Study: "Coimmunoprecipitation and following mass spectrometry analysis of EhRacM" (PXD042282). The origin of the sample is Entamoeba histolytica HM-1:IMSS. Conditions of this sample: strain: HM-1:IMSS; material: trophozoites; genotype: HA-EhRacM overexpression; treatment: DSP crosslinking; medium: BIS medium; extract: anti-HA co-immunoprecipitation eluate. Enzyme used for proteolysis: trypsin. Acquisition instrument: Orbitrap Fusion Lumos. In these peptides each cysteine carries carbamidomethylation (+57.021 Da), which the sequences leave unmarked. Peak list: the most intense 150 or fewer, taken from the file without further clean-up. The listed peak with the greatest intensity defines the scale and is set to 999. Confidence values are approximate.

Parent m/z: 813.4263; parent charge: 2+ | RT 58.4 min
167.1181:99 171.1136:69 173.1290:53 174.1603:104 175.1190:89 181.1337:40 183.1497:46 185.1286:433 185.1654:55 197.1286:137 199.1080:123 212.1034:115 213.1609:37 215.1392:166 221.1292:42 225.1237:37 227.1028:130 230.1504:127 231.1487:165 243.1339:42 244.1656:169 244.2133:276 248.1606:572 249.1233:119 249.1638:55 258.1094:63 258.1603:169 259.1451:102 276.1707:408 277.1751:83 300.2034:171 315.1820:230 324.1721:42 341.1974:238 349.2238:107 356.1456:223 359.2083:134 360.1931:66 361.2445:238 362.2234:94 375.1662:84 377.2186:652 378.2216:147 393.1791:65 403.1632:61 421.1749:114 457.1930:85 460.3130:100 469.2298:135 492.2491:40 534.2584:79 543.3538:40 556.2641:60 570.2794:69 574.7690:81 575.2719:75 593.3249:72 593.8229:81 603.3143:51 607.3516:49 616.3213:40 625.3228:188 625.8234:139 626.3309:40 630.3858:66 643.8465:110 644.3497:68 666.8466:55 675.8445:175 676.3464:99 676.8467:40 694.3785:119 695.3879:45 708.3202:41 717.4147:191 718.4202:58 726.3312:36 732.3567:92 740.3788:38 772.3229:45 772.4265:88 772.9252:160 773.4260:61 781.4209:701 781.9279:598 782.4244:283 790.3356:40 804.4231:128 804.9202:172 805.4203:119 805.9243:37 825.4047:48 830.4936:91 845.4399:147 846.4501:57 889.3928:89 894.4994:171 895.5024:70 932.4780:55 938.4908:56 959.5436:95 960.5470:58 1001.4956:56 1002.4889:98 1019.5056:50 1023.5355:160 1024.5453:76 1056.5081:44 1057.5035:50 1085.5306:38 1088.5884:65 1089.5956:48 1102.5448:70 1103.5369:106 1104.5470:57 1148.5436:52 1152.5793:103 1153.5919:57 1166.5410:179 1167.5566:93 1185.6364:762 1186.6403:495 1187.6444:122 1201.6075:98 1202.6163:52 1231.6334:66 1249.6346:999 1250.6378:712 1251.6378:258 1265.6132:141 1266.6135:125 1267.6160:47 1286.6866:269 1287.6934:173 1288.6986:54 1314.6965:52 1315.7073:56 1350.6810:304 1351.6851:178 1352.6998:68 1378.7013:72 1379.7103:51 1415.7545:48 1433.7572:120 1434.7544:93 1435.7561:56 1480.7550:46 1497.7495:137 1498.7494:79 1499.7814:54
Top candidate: KFTPEEISSM[Oxidation]VLTK
Chance of being right: 99%
Alternative assignments: nothing close
Molecular formula: C72H120N16O24S
Calculated mass: 1624.8382 Da
Precursor mass error: -0.1 ppm
Matched intensity: 71%
Bonds covered: 13 of 13
Source protein: Heat shock protein 70, putative (EHI_052860, C4M3S5)
Residues: 116-129
Measured neutral mass: 1624.838 Da
Residues whose order the peaks leave open: none
Fragment annotation: 171.1136 (internal TP-CO), 185.1654 (internal VL-CO), 197.1286 (internal LT-H2O), 199.1080 (internal TP), 213.1609 (internal VL), 215.1392 (internal LT), 221.1292 (internal FT-CO), 225.1237 (internal EI-H2O), 227.1028 (internal PE), 230.1504 (y2-H2O), 243.1339 (internal EI), 248.1606 (y2), 249.1233 (internal FT), 249.1638 (y2 isotope), 258.1603 (b2-H2O), 259.1451 (b2-NH3), 276.1707 (b2), 277.1751 (b2 isotope), 349.2238 (a3), 356.1456 (internal PEE), 359.2083 (b3-H2O), 360.1931 (b3-NH3), 361.2445 (y3), 377.2186 (b3), 378.2216 (b3 isotope), 421.1749 (internal SSM[Oxidation]V), 457.1930 (internal TPEE), 460.3130 (y4), 469.2298 (internal PEEI), 543.3538 (y5-CH4SO), 556.2641 (internal PEEIS), 574.7690 (b10-H2O++), 575.2719 (b10-H2O++ isotope), 593.3249 (y11-CH4SO++), 593.8229 (y11-CH4SO++ isotope), 603.3143 (b5), 607.3516 (y5), 616.3213 (y11-H2O++), 625.3228 (y11++), 625.8234 (y11++ isotope), 626.3309 (y11++ 2nd isotope), 630.3858 (y6-CH4SO), 643.8465 (y12-CH4SO++), 644.3497 (y12-CH4SO++ isotope), 666.8466 (y12-H2O++), 675.8445 (y12++), 676.3464 (y12++ isotope), 676.8467 (y12++ 2nd isotope), 694.3785 (y6), 695.3879 (y6 isotope), 717.4147 (y7-CH4SO), 718.4202 (y7-CH4SO isotope), 732.3567 (b6), 740.3788 (b13++), 804.4231 (parent-H2O++), 804.9202 (parent-NH3++), 805.4203 (parent-NH3++ isotope), 805.9243 (parent-NH3++ 2nd isotope), 830.4936 (y8-CH4SO), 845.4399 (b7), 846.4501 (b7 isotope), 894.4994 (y8), 895.5024 (y8 isotope), 932.4780 (b8), 959.5436 (y9-CH4SO), 960.5470 (y9-CH4SO isotope), 1001.4956 (b9-H2O), 1019.5056 (b9), 1023.5355 (y9), 1024.5453 (y9 isotope), 1088.5884 (y10-CH4SO), 1089.5956 (y10-CH4SO isotope), 1102.5448 (b10-CH4SO), 1152.5793 (y10), 1153.5919 (y10 isotope), 1166.5410 (b10), 1185.6364 (y11-CH4SO), 1186.6403 (y11-CH4SO isotope), 1187.6444 (y11-CH4SO 2nd isotope), 1201.6075 (b11-CH4SO), 1202.6163 (b11-CH4SO isotope), 1231.6334 (y11-H2O), 1249.6346 (y11), 1250.6378 (y11 isotope), 1251.6378 (y11 2nd isotope), 1265.6132 (b11), 1266.6135 (b11 isotope), 1267.6160 (b11 2nd isotope), 1286.6866 (y12-CH4SO), 1287.6934 (y12-CH4SO isotope), 1288.6986 (y12-CH4SO 2nd isotope), 1314.6965 (b12-CH4SO), 1315.7073 (b12-CH4SO isotope), 1350.6810 (y12), 1351.6851 (y12 isotope), 1352.6998 (y12 2nd isotope), 1378.7013 (b12), 1379.7103 (b12 isotope), 1433.7572 (y13-CH4SO), 1434.7544 (y13-CH4SO isotope), 1435.7561 (y13-CH4SO 2nd isotope), 1497.7495 (y13), 1498.7494 (y13 isotope)